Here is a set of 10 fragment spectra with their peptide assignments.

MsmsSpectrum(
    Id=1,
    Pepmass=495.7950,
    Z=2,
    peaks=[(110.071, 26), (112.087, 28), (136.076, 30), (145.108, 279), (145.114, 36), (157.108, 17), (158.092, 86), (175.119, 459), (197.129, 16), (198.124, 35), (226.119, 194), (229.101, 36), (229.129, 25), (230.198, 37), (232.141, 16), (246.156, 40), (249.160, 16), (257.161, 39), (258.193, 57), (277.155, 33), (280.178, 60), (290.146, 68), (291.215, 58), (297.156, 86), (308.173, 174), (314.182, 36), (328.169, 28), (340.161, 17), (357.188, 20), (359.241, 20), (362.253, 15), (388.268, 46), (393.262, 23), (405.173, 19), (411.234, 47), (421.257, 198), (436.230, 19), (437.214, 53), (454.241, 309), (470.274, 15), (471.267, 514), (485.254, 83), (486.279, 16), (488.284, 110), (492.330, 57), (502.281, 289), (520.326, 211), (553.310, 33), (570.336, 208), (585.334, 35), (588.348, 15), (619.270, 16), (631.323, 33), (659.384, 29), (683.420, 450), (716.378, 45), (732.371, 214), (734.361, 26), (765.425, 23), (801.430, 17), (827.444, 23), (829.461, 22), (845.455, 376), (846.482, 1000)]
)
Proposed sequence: [iTRAQ4plex]-YLVPQAR, confident, 99%
Modifications: an iTRAQ 4-plex tag on the N-terminus; Explained intensity: 54%; Protein: Lon protease homolog, mitochondrial (Lonp1, Q8CGK3)
Peak annotations: 175.119: y1 | 246.156: y2 | 471.267: y4 | 570.336: y5 | 683.420: y6 | 308.173: b1 | 421.257: b2 | 520.326: b3 | 157.108: y1-H2O | 158.092: y1-NH3 | 229.129: y2-NH3 | 357.188: y3-NH3 | 454.241: y4-NH3 | 553.310: y5-NH3 | 277.155: y5-NH3²⁺ | 280.178: a1 | 393.262: a2 | 492.330: a3 | 197.129: int(VP) | 198.124: int(PQ-CO) | 226.119: int(PQ) | 297.156: int(PQA) | 112.087: imm R-NH3 | 136.076: imm Y | 145.108: cleaved tag

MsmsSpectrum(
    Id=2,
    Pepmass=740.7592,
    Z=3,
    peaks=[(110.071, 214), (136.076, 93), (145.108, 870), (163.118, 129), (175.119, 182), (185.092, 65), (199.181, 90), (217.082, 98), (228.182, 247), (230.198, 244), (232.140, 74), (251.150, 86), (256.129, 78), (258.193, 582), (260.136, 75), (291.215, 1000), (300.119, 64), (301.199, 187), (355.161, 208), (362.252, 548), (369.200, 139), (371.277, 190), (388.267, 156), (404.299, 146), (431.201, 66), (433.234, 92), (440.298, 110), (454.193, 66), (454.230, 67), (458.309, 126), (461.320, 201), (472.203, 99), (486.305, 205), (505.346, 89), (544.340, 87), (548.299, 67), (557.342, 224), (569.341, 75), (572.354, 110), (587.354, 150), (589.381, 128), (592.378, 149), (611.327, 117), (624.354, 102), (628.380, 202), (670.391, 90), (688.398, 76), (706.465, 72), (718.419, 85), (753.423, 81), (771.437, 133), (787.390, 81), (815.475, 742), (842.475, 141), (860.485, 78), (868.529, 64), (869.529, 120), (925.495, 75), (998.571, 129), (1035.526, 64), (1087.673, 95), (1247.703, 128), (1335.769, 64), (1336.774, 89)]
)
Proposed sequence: [iTRAQ4plex]-LISETTAIC[Carbamidomethyl]K[iTRAQ4plex]PEQVAK[iTRAQ4plex], confident, 99%
Modifications: an iTRAQ 4-plex tag on the N-terminus, carbamidomethylation on C9, an iTRAQ 4-plex tag on K10 and an iTRAQ 4-plex tag on K16; Explained intensity: 62%; Protein: 3-ketodihydrosphingosine reductase (Kdsr, Q6GV12)
Peak annotations: 291.215: y1 | 362.252: y2 | 461.320: y3 | 589.381: y4 | 718.419: y5 | 815.475: y6 | 1087.673: y7 | 544.340: y7²⁺ | 1247.703: y8 | 624.354: y8²⁺ | 925.495: y14²⁺ | 258.193: b1 | 371.277: b2 | 458.309: b3 | 587.354: b4 | 688.398: b5 | 860.485: b7 | 572.354: y4-NH3 | 440.298: b3-H2O | 569.341: b4-H2O | 670.391: b5-H2O | 771.437: b6-H2O | 842.475: b7-H2O | 230.198: a1 | 217.082: int(SE) | 355.161: int(PEQ) | 433.234: int(C[Carbamidomethyl]K[iTRAQ4plex]) | 454.230: int(PEQV) | 145.108: cleaved tag

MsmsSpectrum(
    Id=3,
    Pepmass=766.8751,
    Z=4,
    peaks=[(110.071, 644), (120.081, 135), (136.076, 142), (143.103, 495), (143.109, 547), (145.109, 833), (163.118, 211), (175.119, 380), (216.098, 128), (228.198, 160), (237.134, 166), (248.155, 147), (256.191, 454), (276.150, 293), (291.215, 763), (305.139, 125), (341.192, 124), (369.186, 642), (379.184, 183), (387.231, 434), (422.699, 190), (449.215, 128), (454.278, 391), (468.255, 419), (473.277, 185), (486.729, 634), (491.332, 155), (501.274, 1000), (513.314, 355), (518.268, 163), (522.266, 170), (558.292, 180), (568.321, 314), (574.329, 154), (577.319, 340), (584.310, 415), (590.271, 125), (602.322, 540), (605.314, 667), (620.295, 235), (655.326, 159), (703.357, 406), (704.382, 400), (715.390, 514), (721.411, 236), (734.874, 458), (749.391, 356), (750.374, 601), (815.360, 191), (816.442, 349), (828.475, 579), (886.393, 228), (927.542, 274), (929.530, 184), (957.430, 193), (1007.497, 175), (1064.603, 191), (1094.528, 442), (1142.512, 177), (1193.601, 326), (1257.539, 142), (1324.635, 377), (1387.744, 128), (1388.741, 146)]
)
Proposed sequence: [iTRAQ4plex]-MC[Carbamidomethyl]LAHSAGVVPTSQSLADMQDHAPAIGR, probable, 90%
Modifications: an iTRAQ 4-plex tag on the N-terminus and carbamidomethylation on C2; Explained intensity: 21%; Protein: Proteasome adapter and scaffold protein ECM29 (Ecpas, Q6PDI5)
Peak annotations: 175.119: y1 | 513.314: y5 | 721.411: y7 | 276.150: b1 | 379.184: b5²⁺ | 422.699: b6²⁺ | 486.729: b8²⁺ | 704.382: y7-NH3 | 449.215: b7-H2O²⁺ | 248.155: a1 | 110.071: imm H | 145.109: cleaved tag

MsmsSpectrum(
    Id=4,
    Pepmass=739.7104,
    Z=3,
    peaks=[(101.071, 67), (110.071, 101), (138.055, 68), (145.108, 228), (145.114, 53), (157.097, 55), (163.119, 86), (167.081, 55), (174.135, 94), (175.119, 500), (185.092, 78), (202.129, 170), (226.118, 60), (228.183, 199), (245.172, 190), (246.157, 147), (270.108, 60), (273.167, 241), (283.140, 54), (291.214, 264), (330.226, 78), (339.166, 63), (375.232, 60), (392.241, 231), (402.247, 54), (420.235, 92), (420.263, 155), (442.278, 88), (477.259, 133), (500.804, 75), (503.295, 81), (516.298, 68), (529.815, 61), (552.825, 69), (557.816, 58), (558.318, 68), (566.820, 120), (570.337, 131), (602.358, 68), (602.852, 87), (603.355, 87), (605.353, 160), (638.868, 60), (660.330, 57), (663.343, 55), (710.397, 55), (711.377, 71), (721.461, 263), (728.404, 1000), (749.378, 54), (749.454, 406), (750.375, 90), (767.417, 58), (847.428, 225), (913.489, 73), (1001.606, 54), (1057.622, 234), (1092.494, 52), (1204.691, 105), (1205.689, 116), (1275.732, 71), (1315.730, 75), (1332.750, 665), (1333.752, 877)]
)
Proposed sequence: [iTRAQ4plex]-TPVQSQQPSATTPSGADEK[iTRAQ4plex], probable, 90%
Modifications: an iTRAQ 4-plex tag on the N-terminus and an iTRAQ 4-plex tag on K19; Explained intensity: 15%; Protein: 26S proteasome non-ATPase regulatory subunit 2 (Psmd2, Q8VDM4)
Peak annotations: 291.214: y1 | 663.343: y5 | 750.375: y6 | 847.428: y7 | 246.157: b1 | 442.278: b3 | 570.337: b4 | 913.489: b7 | 402.247: y2-H2O | 767.417: b6-H2O | 101.071: imm Q | 145.108: cleaved tag

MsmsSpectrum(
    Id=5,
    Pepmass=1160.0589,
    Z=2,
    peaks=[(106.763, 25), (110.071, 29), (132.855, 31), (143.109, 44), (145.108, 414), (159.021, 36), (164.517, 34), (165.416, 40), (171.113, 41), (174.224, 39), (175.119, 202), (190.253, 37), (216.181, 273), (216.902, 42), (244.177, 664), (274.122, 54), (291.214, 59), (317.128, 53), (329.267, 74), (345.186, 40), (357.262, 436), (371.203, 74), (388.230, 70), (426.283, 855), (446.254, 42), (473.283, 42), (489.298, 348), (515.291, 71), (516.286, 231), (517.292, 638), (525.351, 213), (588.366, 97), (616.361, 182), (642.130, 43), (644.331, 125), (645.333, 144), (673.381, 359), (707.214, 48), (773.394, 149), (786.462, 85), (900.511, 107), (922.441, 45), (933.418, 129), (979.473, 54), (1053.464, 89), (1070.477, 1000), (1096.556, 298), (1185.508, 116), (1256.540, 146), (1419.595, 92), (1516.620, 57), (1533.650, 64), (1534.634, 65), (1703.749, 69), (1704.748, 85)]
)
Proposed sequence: [iTRAQ4plex]-VIC[Carbamidomethyl]VGLNYADHC[Carbamidomethyl]QEQNVR, confident, 99%
Modifications: an iTRAQ 4-plex tag on the N-terminus, carbamidomethylation on C3 and carbamidomethylation on C12; Explained intensity: 74%; Protein: Oxaloacetate tautomerase Fahd2a, mitochondrial (Fahd2a, Q3TC72)
Peak annotations: 175.119: y1 | 388.230: y3 | 516.286: y4 | 645.333: y5 | 773.394: y6 | 933.418: y7 | 1070.477: y8 | 1185.508: y9 | 1256.540: y10 | 1419.595: y11 | 1533.650: y12 | 1703.749: y14 | 244.177: b1 | 357.262: b2 | 517.292: b3 | 616.361: b4 | 673.381: b5 | 786.462: b6 | 900.511: b7 | 371.203: y3-NH3 | 1053.464: y8-NH3 | 1516.620: y12-NH3 | 216.181: a1 | 329.267: a2 | 489.298: a3 | 588.366: a4 | 171.113: int(GL) | 274.122: int(IC[Carbamidomethyl]) | 317.128: int(C[Carbamidomethyl]VG) | 110.071: imm H | 145.108: cleaved tag | 1704.748: y14 M+1

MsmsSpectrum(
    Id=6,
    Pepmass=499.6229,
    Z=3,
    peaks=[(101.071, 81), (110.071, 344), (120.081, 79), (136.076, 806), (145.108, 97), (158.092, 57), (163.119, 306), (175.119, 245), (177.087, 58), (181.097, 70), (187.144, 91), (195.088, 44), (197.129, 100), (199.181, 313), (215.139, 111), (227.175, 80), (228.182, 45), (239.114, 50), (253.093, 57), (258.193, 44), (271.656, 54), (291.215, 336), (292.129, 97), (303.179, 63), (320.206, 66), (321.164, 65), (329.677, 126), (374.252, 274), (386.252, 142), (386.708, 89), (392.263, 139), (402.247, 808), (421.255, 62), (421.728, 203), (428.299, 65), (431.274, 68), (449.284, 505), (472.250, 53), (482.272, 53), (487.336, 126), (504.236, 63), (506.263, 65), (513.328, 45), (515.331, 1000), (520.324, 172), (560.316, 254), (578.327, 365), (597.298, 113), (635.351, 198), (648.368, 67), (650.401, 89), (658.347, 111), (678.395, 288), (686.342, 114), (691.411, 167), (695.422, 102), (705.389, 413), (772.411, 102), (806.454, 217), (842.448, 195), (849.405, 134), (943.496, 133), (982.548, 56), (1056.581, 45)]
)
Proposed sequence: [iTRAQ4plex]-TGVIYQIEGTK[iTRAQ4plex], confident, 99%
Modifications: an iTRAQ 4-plex tag on the N-terminus and an iTRAQ 4-plex tag on K11; Explained intensity: 53%; Protein: Soluble calcium-activated nucleotidase 1 (Cant1, Q8VCF1)
Peak annotations: 291.215: y1 | 392.263: y2 | 449.284: y3 | 578.327: y4 | 691.411: y5 | 303.179: b2 | 402.247: b3 | 515.331: b4 | 678.395: b5 | 806.454: b6 | 431.274: y3-H2O | 560.316: y4-H2O | 374.252: a3 | 487.336: a4 | 650.401: a5 | 292.129: int(YQ) | 101.071: imm Q | 136.076: imm Y | 145.108: cleaved tag

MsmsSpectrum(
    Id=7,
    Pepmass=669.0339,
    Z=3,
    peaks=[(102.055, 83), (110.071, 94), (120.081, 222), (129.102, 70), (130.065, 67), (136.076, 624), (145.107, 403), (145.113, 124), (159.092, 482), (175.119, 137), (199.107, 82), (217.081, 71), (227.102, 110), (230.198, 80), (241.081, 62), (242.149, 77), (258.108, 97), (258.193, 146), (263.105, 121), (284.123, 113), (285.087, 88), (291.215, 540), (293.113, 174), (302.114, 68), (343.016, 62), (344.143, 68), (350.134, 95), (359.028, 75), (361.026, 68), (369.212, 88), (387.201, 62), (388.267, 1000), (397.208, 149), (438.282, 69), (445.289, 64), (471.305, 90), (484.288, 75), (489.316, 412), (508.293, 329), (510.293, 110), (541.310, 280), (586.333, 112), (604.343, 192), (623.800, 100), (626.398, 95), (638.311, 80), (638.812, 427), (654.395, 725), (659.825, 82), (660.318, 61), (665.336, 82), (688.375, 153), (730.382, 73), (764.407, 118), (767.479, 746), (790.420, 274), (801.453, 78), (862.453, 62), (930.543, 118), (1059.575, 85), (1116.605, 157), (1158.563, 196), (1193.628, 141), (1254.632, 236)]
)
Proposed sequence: [iTRAQ4plex]-LPEGLLYEGVWDTPK[iTRAQ4plex], confident, 99%
Modifications: an iTRAQ 4-plex tag on the N-terminus and an iTRAQ 4-plex tag on K15; Explained intensity: 63%; Protein: Indoleamine 2,3-dioxygenase 1 (Ido1, P28776)
Peak annotations: 291.215: y1 | 388.267: y2 | 489.316: y3 | 604.343: y4 | 790.420: y5 | 258.193: b1 | 484.288: b3 | 541.310: b4 | 654.395: b5 | 767.479: b6 | 930.543: b7 | 1059.575: b8 | 1116.605: b9 | 471.305: y3-H2O | 586.333: y4-H2O | 387.201: y5-NH3²⁺ | 230.198: a1 | 626.398: a5 | 199.107: int(TP) | 217.081: int(DT) | 227.102: int(PE) | 284.123: int(PEG) | 293.113: int(YE) | 302.114: int(WD) | 350.134: int(YEG) | 397.208: int(PEGL) | 510.293: int(PEGLL) | 102.055: imm E | 136.076: imm Y | 159.092: imm W

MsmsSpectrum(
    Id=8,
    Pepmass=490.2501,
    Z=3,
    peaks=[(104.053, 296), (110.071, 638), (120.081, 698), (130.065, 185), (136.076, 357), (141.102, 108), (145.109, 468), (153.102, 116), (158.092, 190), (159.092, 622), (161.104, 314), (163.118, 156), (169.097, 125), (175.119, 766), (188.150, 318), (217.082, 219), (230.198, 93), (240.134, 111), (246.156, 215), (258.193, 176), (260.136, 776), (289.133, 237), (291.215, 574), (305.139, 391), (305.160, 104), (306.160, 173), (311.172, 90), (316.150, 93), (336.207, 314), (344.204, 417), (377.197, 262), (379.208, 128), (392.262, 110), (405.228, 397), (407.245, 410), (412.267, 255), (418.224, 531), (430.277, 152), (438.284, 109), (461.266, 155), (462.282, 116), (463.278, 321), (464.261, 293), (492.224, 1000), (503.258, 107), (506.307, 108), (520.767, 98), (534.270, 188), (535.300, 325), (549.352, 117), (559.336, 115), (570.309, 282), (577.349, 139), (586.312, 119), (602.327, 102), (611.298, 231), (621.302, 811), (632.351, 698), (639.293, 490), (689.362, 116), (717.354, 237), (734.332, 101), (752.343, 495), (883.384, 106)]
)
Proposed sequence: [iTRAQ4plex]-TMDFPTPAAAFR, confident, 99%
Modifications: an iTRAQ 4-plex tag on the N-terminus; Explained intensity: 34%; Protein: NFU1 iron-sulfur cluster scaffold homolog, mitochondrial (Nfu1, Q9QZ23)
Peak annotations: 175.119: y1 | 464.261: y4 | 535.300: y5 | 632.351: y6 | 246.156: b1 | 377.197: b2 | 492.224: b3 | 639.293: b4 | 158.092: y1-NH3 | 305.160: y2-NH3 | 611.298: a4 | 240.134: int(PAA) | 311.172: int(PAAA) | 104.053: imm M | 120.081: imm F | 145.109: cleaved tag

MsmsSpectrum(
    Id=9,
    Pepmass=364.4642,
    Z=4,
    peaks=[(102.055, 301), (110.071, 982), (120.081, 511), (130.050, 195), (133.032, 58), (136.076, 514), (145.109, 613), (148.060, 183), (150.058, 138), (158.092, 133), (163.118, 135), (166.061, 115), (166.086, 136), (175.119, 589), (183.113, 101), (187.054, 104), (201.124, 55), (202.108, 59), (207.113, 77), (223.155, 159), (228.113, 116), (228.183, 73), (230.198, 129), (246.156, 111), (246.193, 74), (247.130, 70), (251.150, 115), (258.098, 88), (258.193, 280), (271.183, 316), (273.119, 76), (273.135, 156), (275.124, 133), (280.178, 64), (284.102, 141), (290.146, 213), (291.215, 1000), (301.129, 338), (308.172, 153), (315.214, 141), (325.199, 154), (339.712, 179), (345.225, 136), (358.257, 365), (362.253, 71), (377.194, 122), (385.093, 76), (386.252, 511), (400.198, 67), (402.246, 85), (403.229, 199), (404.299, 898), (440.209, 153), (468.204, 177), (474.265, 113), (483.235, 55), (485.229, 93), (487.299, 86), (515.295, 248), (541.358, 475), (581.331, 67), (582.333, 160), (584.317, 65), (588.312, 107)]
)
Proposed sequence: [iTRAQ4plex]-IGAEVYHHLK[iTRAQ4plex], confident, 99%
Modifications: an iTRAQ 4-plex tag on the N-terminus and an iTRAQ 4-plex tag on K10; Explained intensity: 59%; Protein: Beta-enolase (Eno3, P21550)
Peak annotations: 291.215: y1 | 404.299: y2 | 541.358: y3 | 271.183: y3²⁺ | 339.712: y4²⁺ | 258.193: b1 | 315.214: b2 | 386.252: b3 | 515.295: b4 | 230.198: a1 | 358.257: a3 | 487.299: a4 | 223.155: int(HL-CO) | 247.130: int(HH-CO) | 251.150: int(HL) | 273.135: int(YH-CO) | 275.124: int(HH) | 301.129: int(YH) | 400.198: int(VYH) | 102.055: imm E | 110.071: imm H | 136.076: imm Y | 145.109: cleaved tag

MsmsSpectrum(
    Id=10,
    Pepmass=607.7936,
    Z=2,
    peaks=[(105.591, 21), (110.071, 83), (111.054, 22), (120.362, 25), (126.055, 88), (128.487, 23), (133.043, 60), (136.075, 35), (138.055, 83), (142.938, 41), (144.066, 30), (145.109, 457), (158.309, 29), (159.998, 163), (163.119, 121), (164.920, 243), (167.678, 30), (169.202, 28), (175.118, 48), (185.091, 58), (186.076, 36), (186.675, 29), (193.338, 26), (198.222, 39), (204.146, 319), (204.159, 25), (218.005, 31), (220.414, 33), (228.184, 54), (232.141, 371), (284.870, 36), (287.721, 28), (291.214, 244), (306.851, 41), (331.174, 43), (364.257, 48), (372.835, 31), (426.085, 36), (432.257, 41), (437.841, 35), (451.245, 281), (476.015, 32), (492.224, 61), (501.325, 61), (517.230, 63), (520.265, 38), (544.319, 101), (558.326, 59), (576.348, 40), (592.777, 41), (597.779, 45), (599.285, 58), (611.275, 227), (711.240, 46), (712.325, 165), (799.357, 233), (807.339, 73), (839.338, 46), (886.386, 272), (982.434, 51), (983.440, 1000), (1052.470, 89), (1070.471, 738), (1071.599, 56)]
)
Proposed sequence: [iTRAQ4plex]-SPSSTC[Carbamidomethyl]C[Carbamidomethyl]K[iTRAQ4plex], confident, 99%
Modifications: an iTRAQ 4-plex tag on the N-terminus, carbamidomethylation on C6, carbamidomethylation on C7 and an iTRAQ 4-plex tag on K8; Explained intensity: 53%; Protein: Disintegrin and metalloproteinase domain-containing protein 32 (Adam32, Q8K410)
Peak annotations: 291.214: y1 | 451.245: y2 | 611.275: y3 | 712.325: y4 | 799.357: y5 | 886.386: y6 | 983.440: y7 | 492.224: y7²⁺ | 232.141: b1 | 204.146: a1 | 185.091: int(PS) | 133.043: imm C(cam) | 145.109: cleaved tag

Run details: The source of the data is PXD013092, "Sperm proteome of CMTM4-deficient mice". Sample: Mus musculus. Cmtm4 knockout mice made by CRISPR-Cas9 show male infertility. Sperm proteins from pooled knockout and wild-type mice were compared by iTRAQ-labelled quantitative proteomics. Digestion: trypsin. Acquisition was done on Q Exactive.